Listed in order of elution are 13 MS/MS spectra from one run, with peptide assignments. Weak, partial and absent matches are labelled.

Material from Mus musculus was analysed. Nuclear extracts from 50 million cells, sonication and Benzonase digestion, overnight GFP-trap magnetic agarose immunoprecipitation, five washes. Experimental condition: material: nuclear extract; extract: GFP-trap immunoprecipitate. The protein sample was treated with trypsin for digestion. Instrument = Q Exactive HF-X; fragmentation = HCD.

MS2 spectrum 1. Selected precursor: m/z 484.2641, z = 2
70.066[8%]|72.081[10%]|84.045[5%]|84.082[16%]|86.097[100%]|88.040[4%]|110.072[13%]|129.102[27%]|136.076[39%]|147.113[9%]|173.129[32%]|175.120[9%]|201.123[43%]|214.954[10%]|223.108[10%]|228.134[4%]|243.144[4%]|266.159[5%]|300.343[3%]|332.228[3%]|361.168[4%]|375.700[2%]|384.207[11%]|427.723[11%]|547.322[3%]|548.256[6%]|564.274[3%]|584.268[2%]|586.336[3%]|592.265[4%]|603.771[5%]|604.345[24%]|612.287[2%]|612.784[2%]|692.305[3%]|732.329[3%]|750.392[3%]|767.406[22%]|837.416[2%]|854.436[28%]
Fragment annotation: 147.113 -> y1 +K, 332.228 -> y3 +KG, 547.322 -> y5 +TN, 604.345 -> y6 +G, 767.406 -> y7 +Y, 384.207 -> y7²⁺, 854.436 -> y8 +S, 427.723 -> y8²⁺, 201.123 -> b2 +IS, 129.102 -> y1-H2O, 586.336 -> y6-H2O, 837.416 -> y8-NH3, 173.129 -> a2, 243.144 -> int. NK, 84.082 -> imm(K-NH3), 86.097 -> imm(L/I), 136.076 -> imm(Y)
Rank 1: ISYGTNKGK - confident
Calculated monoisotopic mass: 966.5134 Da | Bonds covered: 6 of 8 | Order not fixed by the main ion series: T5-N6, K7-G8

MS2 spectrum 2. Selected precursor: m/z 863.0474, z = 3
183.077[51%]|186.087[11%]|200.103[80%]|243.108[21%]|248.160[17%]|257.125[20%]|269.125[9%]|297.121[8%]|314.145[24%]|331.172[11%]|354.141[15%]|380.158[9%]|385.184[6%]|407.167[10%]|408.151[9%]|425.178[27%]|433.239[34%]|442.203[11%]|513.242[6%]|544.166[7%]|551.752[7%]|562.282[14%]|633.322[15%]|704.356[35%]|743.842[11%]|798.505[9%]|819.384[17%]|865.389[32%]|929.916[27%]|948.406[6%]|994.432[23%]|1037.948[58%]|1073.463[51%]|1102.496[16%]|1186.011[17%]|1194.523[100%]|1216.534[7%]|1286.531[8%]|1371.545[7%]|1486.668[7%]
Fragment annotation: 248.160 -> y2 +TK, 433.239 -> y4 +GQ, 562.282 -> y5 +E, 633.322 -> y6 +A, 704.356 -> y7 +A, 819.384 -> y8 +D, 1102.496 -> y11 +PGE, 551.752 -> y11²⁺, 1216.534 -> y13 +GG, 1486.668 -> y15 +RN, 743.842 -> y15²⁺, 865.389 -> y18²⁺ +GAD, 929.916 -> y19²⁺ +E, 994.432 -> y20²⁺ +E, 1037.948 -> y21²⁺ +S, 1073.463 -> y22²⁺ +A, 1194.523 -> y25²⁺ +GGQ, 200.103 -> b2 +AQ, 257.125 -> b3 +G, 314.145 -> b4 +G, 442.203 -> b5 +Q, 513.242 -> b6 +A, 1186.011 -> y25-NH3²⁺, 183.077 -> b2-NH3, 297.121 -> b4-NH3, 425.178 -> b5-NH3, 186.087 -> int. QG, 243.108 -> int. QGG, 269.125 -> int. GGPG
Rank 1: AQGGQASEEGADRNGGPGEDAAEGQTK - confident
Calculated monoisotopic mass: 2586.1178 Da | Bonds covered: 17 of 26 | Order not fixed by the main ion series: A1-Q2, G10-D12, R13-N14, P17-E19, G24-Q25, T26-K27

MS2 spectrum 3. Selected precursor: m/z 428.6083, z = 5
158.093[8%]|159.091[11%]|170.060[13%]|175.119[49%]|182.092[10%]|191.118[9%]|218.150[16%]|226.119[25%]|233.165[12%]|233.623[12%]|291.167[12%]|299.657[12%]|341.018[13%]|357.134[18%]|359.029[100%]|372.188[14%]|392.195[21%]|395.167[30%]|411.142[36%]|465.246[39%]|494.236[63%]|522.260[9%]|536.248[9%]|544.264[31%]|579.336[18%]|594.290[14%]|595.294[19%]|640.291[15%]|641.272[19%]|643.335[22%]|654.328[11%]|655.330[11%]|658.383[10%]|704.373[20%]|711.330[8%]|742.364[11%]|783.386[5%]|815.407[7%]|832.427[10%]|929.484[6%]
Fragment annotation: 175.119 -> y1 +R, 299.657 -> y5²⁺, 783.386 -> y7 +AN, 392.195 -> y7²⁺, 536.248 -> b4, 158.093 -> y1-NH3
Rank 1: RSYEQHNGVDGLANHGQTR - tentative

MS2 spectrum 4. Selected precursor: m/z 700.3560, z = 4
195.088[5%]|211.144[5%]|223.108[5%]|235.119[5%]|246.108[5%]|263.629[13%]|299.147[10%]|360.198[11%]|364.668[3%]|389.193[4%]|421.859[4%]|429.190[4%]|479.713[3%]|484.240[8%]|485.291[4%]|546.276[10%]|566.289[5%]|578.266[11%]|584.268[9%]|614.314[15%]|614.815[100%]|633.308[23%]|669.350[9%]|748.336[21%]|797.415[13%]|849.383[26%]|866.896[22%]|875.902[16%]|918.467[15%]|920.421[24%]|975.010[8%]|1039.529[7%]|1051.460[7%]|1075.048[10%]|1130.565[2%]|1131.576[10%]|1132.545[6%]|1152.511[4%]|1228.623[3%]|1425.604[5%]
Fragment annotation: 918.467 -> y17²⁺, 975.010 -> y18²⁺ +I, 1039.529 -> y19²⁺ +E, 1075.048 -> y20²⁺ +A, 797.415 -> y23³⁺ +GAL, 246.108 -> b3 +TGS
Rank 1: TGSYGALAEISASKEAQKEKDTAGVMR - fairly confident
Calculated monoisotopic mass: 2797.3916 Da | Bonds covered: 6 of 26 | Order not fixed by the main ion series: T1-S3, G5-L7, S11-R27
Likely also present: HGPPHAMETAPHLGSETMATDSWGQR, charge 4, m/z 701.07; its peaks: 195.088 -> b2, 360.198 -> y3, 389.193 -> b4, 546.276 -> y4, 633.308 -> y5, 748.336 -> y6, 849.383 -> y7, 920.421 -> y8, 1051.460 -> y9, 1152.511 -> y10, 1425.604 -> y13

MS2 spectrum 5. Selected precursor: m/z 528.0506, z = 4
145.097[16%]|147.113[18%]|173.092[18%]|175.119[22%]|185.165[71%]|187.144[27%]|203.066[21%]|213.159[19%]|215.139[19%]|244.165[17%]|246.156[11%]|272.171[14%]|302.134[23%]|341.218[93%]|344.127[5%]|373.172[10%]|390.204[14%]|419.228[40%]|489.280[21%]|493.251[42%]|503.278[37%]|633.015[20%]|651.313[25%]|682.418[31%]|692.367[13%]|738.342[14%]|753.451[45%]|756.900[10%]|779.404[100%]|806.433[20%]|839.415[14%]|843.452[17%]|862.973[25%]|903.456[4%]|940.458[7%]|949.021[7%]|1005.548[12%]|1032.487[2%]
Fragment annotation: 147.113 -> y1 +K, 779.404 -> y6, 390.204 -> y6²⁺, 756.900 -> y12²⁺, 806.433 -> y13²⁺ +V, 862.973 -> y14²⁺ +L, 949.021 -> y16²⁺ +TA, 633.015 -> y16³⁺, 1005.548 -> y17²⁺ +I, 213.159 -> b2 +VI, 173.092 -> y3-H2O²⁺, 185.165 -> a2
Rank 1: VITALVERTPHIPYRESK - fairly confident
Calculated monoisotopic mass: 2108.1742 Da | Bonds covered: 7 of 17 | Order not fixed by the main ion series: T3-A4, E7-I12, P13-S17

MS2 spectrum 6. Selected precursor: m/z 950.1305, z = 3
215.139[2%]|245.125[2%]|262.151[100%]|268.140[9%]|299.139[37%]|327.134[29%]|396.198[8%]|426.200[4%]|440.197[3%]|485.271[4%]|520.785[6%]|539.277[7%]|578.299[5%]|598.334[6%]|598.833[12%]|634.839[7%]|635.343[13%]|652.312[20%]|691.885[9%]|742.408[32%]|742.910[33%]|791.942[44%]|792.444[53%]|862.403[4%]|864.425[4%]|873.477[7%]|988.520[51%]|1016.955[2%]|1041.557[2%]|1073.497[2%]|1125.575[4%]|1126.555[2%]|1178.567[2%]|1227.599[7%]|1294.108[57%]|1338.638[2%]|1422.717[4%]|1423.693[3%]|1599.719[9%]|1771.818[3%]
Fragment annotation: 262.151 -> y2 +SR, 864.425 -> y8, 539.277 -> y10²⁺ +GR, 862.403 -> y16²⁺, 1016.955 -> y19²⁺ +GDH, 1073.497 -> y20²⁺ +L, 1178.567 -> y22²⁺ +PL, 268.140 -> b2 +[Gln->pyro-Glu]-QR, 396.198 -> b3 +Q, 988.520 -> b9, 1125.575 -> b10 +H, 1422.717 -> b13 +PAE, 1771.818 -> b16 +YGE, 1294.108 -> b24²⁺, 245.125 -> y2-NH3, 1227.599 -> b23-H2O²⁺
Rank 1: [Gln->pyro-Glu]-QRQPPLLGDHPAEYGEGRGFPSVDSR - fairly confident
Calculated monoisotopic mass: 2847.3689 Da | Bonds covered: 11 of 25 | Order not fixed by the main ion series: Q1-R2, P5-L6, G8-D9, P11-E13, Y14-E16, G17-R18, G19-D24, S25-R26

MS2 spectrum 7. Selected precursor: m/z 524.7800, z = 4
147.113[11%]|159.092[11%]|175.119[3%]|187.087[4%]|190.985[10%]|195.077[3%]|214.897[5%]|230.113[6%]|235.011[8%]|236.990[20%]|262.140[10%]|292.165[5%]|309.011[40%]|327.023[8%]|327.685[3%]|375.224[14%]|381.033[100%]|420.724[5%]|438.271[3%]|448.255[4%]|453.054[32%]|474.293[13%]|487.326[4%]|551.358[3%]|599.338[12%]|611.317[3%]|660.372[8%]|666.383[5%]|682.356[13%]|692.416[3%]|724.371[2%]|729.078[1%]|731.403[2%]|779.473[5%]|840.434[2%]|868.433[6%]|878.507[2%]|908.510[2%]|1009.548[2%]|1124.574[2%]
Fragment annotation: 147.113 -> y1 +K, 438.271 -> y3 +YK, 551.358 -> y4 +L, 666.383 -> y5 +D, 779.473 -> y6 +L, 908.510 -> y7 +E, 1009.548 -> y8 +T, 1124.574 -> y9 +D, 230.113 -> b2 +TQ, 731.403 -> y12-H2O²⁺
Rank 1: TQMQKELLDTELDLYKK - fairly confident
Calculated monoisotopic mass: 2095.0871 Da | Bonds covered: 9 of 16 | Order not fixed by the main ion series: T1-Q2, M3-L8, Y15-K16

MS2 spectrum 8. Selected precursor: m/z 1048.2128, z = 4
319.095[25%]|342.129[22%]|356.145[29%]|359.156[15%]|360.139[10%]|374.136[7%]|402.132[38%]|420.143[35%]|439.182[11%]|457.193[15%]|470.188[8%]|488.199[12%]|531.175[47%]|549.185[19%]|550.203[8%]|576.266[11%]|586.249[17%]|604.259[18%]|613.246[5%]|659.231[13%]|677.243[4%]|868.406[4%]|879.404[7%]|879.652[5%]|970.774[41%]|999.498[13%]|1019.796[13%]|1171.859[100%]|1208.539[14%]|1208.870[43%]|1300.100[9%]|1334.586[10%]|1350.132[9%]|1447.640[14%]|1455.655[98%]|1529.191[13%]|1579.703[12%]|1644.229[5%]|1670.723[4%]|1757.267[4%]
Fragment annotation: 1579.703 -> y13, 868.406 -> y14²⁺ +R, 1350.132 -> y23²⁺, 1455.655 -> y25²⁺ +PN, 970.774 -> y25³⁺, 1529.191 -> y26²⁺ +F, 1019.796 -> y26³⁺, 1644.229 -> y28²⁺ +ET, 1757.267 -> y30²⁺ +PE, 1171.859 -> y30³⁺, 319.095 -> b2 +[Acetyl]-M[Oxidation]E, 420.143 -> b3 +T, 549.185 -> b4 +E, 677.243 -> b5 +Q, 356.145 -> b3-CH4SO, 402.132 -> b3-H2O, 531.175 -> b4-H2O, 613.246 -> b5-CH4SO, 659.231 -> b5-H2O, 342.129 -> int. ETE-H2O, 359.156 -> int. TEQ, 360.139 -> int. ETE, 457.193 -> int. PEET, 488.199 -> int. ETEQ, 604.259 -> int. PEETF
Rank 1: [Acetyl]-M[Oxidation]ETEQPEETFPNTETNGEFGKRPAEDMEEEQAFKR - fairly confident
Calculated monoisotopic mass: 4188.8164 Da | Bonds covered: 10 of 34 | Order not fixed by the main ion series: M1-E2, P6-E7, E8-T9, P11-N12, T13-K21, P23-R35

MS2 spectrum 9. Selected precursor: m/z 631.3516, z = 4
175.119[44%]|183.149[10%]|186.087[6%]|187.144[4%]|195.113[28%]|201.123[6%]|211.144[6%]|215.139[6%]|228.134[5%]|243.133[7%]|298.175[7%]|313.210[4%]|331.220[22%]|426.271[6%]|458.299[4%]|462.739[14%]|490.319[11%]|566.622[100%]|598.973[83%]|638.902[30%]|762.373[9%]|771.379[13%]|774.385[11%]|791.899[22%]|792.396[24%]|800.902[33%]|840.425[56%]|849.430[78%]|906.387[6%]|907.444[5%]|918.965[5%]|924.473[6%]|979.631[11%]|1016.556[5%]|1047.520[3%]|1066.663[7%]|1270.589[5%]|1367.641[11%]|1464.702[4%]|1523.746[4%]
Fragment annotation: 458.299 -> y4, 979.631 -> y9, 490.319 -> y9²⁺, 1066.663 -> y10 +S, 638.902 -> y12²⁺ +PI, 426.271 -> y12³⁺, 906.387 -> b8, 201.123 -> a2
Rank 1: LDSENSPYLNLPISPPAKKPLTK - tentative

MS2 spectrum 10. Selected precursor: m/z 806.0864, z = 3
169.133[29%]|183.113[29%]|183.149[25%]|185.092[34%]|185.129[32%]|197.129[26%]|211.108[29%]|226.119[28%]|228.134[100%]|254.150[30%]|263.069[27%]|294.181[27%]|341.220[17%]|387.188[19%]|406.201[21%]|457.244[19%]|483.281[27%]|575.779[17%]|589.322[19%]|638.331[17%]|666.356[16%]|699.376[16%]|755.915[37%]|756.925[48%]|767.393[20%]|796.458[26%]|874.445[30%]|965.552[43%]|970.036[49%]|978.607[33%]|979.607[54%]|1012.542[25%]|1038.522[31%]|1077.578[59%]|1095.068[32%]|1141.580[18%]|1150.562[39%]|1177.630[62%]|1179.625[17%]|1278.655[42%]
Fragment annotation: 294.181 -> y2 +FK, 457.244 -> y3 +Y, 699.376 -> y5 +EI, 1012.542 -> y8 +VVD, 1141.580 -> y9 +E, 1278.655 -> y10 +H, 1038.522 -> y16²⁺, 1095.068 -> y17²⁺ +L, 228.134 -> b2 +VQ, 341.220 -> b3 +L, 638.331 -> b10²⁺, 1150.562 -> y18-NH3²⁺, 211.108 -> b2-NH3, 406.201 -> int. LYE
Rank 1: VQLYELKTYHEVVDEIYFK - fairly confident
Calculated monoisotopic mass: 2415.2362 Da | Bonds covered: 8 of 18 | Order not fixed by the main ion series: V1-Q2, Y4-Y9, V12-D14, E15-I16, F18-K19

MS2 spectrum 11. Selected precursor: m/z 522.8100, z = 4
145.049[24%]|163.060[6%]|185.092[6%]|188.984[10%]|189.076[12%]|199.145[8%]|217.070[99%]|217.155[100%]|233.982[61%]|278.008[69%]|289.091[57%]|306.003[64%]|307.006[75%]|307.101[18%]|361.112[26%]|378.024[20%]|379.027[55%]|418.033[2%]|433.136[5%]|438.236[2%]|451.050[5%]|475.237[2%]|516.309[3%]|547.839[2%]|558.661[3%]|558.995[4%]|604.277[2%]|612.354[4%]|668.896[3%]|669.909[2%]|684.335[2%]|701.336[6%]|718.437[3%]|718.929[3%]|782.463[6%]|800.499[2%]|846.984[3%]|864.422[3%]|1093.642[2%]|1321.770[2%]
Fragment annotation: 547.839 -> y9²⁺, 612.354 -> y10²⁺ +E, 668.896 -> y11²⁺ +L, 718.437 -> y12²⁺ +V, 782.463 -> y13²⁺ +Q, 185.092 -> b2 +[Acetyl]-AA
Rank 1: [Acetyl]-AAVLQQVLERPELNKLPK - fairly confident
Calculated monoisotopic mass: 2087.2103 Da | Bonds covered: 6 of 17 | Order not fixed by the main ion series: A1-A2, V3-Q5, R10-K18

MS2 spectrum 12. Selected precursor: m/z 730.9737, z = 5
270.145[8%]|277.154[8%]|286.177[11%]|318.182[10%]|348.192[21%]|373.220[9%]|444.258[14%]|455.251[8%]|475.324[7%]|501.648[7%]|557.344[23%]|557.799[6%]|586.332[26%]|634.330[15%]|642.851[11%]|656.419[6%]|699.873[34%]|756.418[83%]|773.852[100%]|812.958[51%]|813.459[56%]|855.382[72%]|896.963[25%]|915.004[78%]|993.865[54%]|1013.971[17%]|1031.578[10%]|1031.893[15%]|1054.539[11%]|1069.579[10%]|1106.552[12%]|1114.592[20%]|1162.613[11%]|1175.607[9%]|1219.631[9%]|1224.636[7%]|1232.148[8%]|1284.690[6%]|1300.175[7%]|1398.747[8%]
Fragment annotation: 475.324 -> y4, 1114.592 -> y9, 557.799 -> y9²⁺, 1284.690 -> y11 +GL, 642.851 -> y11²⁺, 1398.747 -> y12 +N, 699.873 -> y12²⁺, 756.418 -> y13²⁺ +L, 812.958 -> y14²⁺ +I, 915.004 -> y16²⁺ +GF, 773.852 -> b14²⁺, 855.382 -> b15²⁺ +Y, 1013.971 -> b18²⁺ +LGF, 270.145 -> b3-H2O, 277.154 -> int. YL, 318.182 -> int. LGF, 813.459 -> y14²⁺+i
Rank 1: SSLSEKGRQEDAEEYLGFILNGLHEEMLSLKK - fairly confident
Calculated monoisotopic mass: 3649.8298 Da | Bonds covered: 9 of 31 | Order not fixed by the main ion series: S1-E14, G17-F18, G22-L23, H24-L28, S29-K32

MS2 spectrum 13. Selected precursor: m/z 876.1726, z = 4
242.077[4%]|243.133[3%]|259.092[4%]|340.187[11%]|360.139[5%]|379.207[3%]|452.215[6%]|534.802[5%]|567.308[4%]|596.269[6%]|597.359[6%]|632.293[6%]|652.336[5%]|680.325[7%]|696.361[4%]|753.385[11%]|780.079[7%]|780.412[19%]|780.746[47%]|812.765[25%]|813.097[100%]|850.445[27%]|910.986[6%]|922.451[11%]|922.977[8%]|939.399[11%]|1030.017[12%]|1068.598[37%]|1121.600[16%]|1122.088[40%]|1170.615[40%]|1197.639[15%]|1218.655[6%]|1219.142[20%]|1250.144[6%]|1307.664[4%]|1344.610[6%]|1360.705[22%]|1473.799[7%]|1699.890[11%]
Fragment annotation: 597.359 -> y4, 1068.598 -> y8, 534.802 -> y8²⁺, 1197.639 -> y9 +E, 1360.705 -> y10 +Y, 1473.799 -> y11 +I, 1699.890 -> y13 +PE, 850.445 -> y13²⁺, 567.308 -> y13³⁺, 1030.017 -> y16²⁺ +TEE, 596.269 -> b7, 939.399 -> b10 +DVE, 1344.610 -> b13 +IEY, 242.077 -> b3-H2O, 340.187 -> int. PEI, 360.139 -> int. TEE, 452.215 -> int. PPAAD, 632.293 -> int. PEIYE
Rank 1: GSDPPAADVEIEYVTEEPEIYEPNFIFFKR - fairly confident
Calculated monoisotopic mass: 3500.6664 Da | Bonds covered: 10 of 29 | Order not fixed by the main ion series: G1-A7, D8-E10, I11-Y13, T15-E17, P18-E19, P23-I26, F27-R30